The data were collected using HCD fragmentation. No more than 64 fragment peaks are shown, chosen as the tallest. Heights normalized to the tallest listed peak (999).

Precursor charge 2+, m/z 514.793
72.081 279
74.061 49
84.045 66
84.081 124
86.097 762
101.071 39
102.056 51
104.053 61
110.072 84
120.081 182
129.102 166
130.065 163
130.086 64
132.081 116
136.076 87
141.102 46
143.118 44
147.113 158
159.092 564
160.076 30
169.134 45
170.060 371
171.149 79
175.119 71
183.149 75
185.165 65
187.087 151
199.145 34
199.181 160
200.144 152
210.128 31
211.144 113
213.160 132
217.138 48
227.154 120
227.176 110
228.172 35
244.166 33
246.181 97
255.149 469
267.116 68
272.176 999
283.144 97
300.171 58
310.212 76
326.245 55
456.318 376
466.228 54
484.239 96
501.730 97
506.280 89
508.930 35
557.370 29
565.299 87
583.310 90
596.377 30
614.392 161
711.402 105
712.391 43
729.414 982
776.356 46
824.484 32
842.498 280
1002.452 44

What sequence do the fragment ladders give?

The uncharged mass of the precursor at m/z 514.793 (2+) is 1027.571 Da.

Series: y; read from: C-terminus; start: water plus a proton (19.018):
y1 147.113: +128.095 = K
y2 246.181: +99.068 = V
y4 456.318: +210.137 = a gap consistent with L/I + P
y5 557.370: +101.052 = T
y6 614.392: +57.022 = G
y7 729.414: +115.022 = possibly D
y8 842.498: +113.084 = L/I
MH+ minus the last y ion: 186.08 = W

Putting the steps together: WL{115.022}GT{210.137}VK. This is not a full sequence. I and L are not distinguished.

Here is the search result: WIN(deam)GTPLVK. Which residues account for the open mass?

- N(deam): calculated 115.027, observed 115.022
- PL: calculated 210.137, observed 210.137
Calculated mass 1027.570 Da; observed 1027.571 Da.

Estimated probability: 99%
Assigned peaks: 72.081 = Imm-V; 74.061 = Imm-T; 84.081 = Imm-K-NH3; 86.097 = Imm-L/I; 129.102 = y1-H2O; 130.086 = y1-NH3; 147.113 = y1; 159.092 = Imm-W; 183.149 = int. PL-CO; 185.165 = int. LV-CO; 211.144 = int. PL; 213.160 = int. LV; 228.172 = y2-H2O; 246.181 = y2; 272.176 = a2; 300.171 = b2; 310.212 = int. PLV; 456.318 = y4; 506.280 = precursor-NH3²⁺; 557.370 = y5; 596.377 = y6-H2O; 614.392 = y6; 711.402 = y7-H2O; 712.391 = y7-NH3; 729.414 = y7; 824.484 = y8-H2O; 842.498 = y8